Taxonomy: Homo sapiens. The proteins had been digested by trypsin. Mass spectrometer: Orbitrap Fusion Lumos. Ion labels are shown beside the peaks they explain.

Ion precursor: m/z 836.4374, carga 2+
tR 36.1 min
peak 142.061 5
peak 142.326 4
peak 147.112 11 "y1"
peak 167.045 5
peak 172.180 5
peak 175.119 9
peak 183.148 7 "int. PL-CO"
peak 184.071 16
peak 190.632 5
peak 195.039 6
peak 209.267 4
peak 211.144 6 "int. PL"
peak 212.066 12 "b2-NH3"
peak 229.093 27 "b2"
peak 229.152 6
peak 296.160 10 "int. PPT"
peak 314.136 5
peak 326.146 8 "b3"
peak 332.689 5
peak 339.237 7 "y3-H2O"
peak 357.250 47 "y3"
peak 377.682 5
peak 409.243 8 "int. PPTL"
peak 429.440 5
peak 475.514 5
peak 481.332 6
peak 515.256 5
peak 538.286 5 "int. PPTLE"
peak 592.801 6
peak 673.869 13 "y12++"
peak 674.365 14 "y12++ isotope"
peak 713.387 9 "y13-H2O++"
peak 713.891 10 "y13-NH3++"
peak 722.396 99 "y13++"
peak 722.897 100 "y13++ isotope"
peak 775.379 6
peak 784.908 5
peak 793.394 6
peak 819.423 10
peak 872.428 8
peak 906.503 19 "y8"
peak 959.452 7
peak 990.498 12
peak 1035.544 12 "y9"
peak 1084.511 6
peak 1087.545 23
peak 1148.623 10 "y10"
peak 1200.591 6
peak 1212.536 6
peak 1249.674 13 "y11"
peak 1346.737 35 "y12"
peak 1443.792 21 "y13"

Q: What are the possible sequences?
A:
#1 NNPPTLEGNYSKPLK | firm

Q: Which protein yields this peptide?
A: Serine/threonine-protein kinase 24 (STK24, Q9Y6E0), residues 246 to 260.

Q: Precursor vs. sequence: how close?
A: A theoretical m/z of 836.4387 puts the error at -1.5 ppm.